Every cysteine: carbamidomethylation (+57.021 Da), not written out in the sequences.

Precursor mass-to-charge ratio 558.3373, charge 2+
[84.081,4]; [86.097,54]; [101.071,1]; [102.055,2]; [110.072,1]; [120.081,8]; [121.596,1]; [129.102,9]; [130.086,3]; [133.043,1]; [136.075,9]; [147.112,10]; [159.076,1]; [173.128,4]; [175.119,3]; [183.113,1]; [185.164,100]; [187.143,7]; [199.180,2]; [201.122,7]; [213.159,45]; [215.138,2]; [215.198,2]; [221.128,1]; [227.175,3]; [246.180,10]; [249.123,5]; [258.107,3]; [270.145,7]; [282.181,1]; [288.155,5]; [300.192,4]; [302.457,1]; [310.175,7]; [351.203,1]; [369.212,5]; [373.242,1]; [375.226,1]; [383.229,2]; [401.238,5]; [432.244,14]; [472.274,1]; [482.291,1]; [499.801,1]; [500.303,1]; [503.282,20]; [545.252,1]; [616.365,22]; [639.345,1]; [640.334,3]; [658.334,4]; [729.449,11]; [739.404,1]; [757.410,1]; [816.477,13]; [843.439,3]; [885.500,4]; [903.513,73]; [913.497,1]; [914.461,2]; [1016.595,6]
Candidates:
- VLSSLIAGEVK, 0.99
Molecular formula: C50H90N12O16
Monoisotopic mass: 1114.6598 Da
Error: +0.2 ppm
Intensity explained: 86%
Bonds covered: 10 of 10
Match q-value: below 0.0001
From protein: Cystathionine beta-synthase (100115316, A0A7M7GAW2)
Organism: Nasonia vitripennis
Neutral mass: 1114.660 Da
Peak annotations:
[84.081,4] imm. K-NH3; [86.097,54] imm. L/I; [101.071,1] unknown; [102.055,2] imm. E; [110.072,1] unknown; [120.081,8] unknown; [121.596,1] unknown; [129.102,9] y1-H2O; [130.086,3] y1-NH3; [133.043,1] unknown; [136.075,9] unknown; [147.112,10] y1; [159.076,1] unknown; [173.128,4] internal LS-CO; [175.119,3] unknown; [183.113,1] internal LS-H2O; [185.164,100] a2; [187.143,7] unknown; [199.180,2] internal LI-CO; [201.122,7] internal LS; [213.159,45] b2; [215.138,2] unknown; [215.198,2] unknown; [221.128,1] unknown; [227.175,3] internal LI; [246.180,10] y2; [249.123,5] unknown; [258.107,3] internal AGE; [270.145,7] internal LSS-H2O; [282.181,1] b3-H2O; [288.155,5] internal LSS; [300.192,4] b3; [302.457,1] unknown; [310.175,7] unknown; [351.203,1] unknown; [369.212,5] b4-H2O; [373.242,1] unknown; [375.226,1] y3; [383.229,2] unknown; [401.238,5] internal LSSL; [432.244,14] y4; [472.274,1] unknown; [482.291,1] b5-H2O; [499.801,1] y10-H2O++; [500.303,1] b5; [503.282,20] y5; [545.252,1] unknown; [616.365,22] y6; [639.345,1] unknown; [640.334,3] unknown; [658.334,4] unknown; [729.449,11] y7; [739.404,1] unknown; [757.410,1] unknown; [816.477,13] y8; [843.439,3] unknown; [885.500,4] y9-H2O; [903.513,73] y9; [913.497,1] unknown; [914.461,2] unknown; [1016.595,6] y10

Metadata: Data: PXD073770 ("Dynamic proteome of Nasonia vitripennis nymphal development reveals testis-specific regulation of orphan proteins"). Species: Nasonia vitripennis. The peptides come from proteins digested with trypsin. The data come from Q Exactive HF.